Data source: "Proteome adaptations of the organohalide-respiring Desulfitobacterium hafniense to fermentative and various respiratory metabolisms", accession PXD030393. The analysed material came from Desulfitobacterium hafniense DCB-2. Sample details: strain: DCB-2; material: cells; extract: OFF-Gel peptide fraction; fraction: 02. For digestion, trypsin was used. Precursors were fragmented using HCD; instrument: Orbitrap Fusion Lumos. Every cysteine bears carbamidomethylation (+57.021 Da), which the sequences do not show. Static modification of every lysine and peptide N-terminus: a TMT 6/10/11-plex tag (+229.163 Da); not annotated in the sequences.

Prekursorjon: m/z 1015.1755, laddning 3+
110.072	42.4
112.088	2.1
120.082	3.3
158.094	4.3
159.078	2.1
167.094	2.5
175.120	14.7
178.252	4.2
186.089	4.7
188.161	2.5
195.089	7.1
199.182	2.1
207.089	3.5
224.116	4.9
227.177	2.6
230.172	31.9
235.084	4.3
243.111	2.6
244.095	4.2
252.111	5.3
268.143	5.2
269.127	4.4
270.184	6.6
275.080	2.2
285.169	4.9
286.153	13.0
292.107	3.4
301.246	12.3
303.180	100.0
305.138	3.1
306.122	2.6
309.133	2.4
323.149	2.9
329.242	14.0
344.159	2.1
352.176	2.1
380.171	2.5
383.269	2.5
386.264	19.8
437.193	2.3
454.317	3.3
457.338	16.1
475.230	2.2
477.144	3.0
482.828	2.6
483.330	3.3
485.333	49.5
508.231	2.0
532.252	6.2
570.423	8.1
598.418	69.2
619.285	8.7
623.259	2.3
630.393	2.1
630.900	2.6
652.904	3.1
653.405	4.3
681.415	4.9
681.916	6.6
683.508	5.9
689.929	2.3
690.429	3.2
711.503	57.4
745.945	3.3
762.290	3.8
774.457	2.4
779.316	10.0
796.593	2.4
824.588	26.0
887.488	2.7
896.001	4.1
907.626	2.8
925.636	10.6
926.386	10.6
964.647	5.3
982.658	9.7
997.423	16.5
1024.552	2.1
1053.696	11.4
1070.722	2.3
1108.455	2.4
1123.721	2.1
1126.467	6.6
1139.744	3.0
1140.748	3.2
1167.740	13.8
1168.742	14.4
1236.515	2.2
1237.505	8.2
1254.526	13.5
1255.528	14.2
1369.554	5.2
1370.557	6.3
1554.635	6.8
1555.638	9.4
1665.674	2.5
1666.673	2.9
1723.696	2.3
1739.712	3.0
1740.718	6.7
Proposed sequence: VGVIILTGANHGQGQDQEAFCSGGDQR, probability 99%
Chemical formula: C124[13C]4H204N39[15N]O44S; Error: +8.7 ppm; Share of listed intensity explained: 90%; From protein: 1,4-dihydroxy-2-naphthoyl-CoA synthase (menB, B8FTZ0); Position in protein: 58-84; Organism: Desulfitobacterium hafniense; Observed mass: 3042.505 Da
Peak assignments: 175.120 = y1+, 303.180 = y2+, 475.230 = y4+, 532.252 = y5+, 619.285 = y6+, 779.316 = y7+, 926.386 = y8+, 997.423 = y9+, 1126.467 = y10+, 1254.526 = y11+, 1369.554 = y12+, 1554.635 = y14+, 1739.712 = y16+, 329.242 = b1+, 386.264 = b2+, 485.333 = b3+, 598.418 = b4+, 711.503 = b5+, 824.588 = b6+, 925.636 = b7+, 982.658 = b8+, 1053.696 = b9+, 1167.740 = b10+, 652.904 = b11++, 681.415 = b12++, 158.094 = y1-NH3+, 285.169 = y2-H2O+, 286.153 = y2-NH3+, 762.290 = y7-NH3+, 1108.455 = y10-H2O+, 1236.515 = y11-H2O+, 1237.505 = y11-NH3+, 1665.674 = y15-NH3+, 907.626 = b7-H2O+, 964.647 = b8-H2O+, 301.246 = a1+, 457.338 = a3+, 570.423 = a4+, 683.508 = a5+, 796.593 = a6+, 1139.744 = a10+, 159.078 = int. TG, 167.094 = int. HG-CO, 186.089 = int. AN, 195.089 = int. HG, 199.182 = int. II-CO, 224.116 = int. NH-CO, 227.177 = int. II, 243.111 = int. GAN, 244.095 = int. QD, 252.111 = int. NH, 270.184 = int. GVI, 309.133 = int. NHG, 323.149 = int. ANH, 344.159 = int. TGAN, 380.171 = int. GANH, 383.269 = int. GVII, 437.193 = int. NHGQ, 110.072 = immonium H, 112.088 = immonium R-NH3, 120.082 = immonium F, 230.172 = cleaved tag, 653.405 = b11++ M+1, 681.916 = b12++ M+1, 1140.748 = a10+ M+1, 1168.742 = b10+ M+1, 1255.528 = y11+ M+1, 1370.557 = y12+ M+1, 1555.638 = y14+ M+1, 1666.673 = y15-NH3+ M+1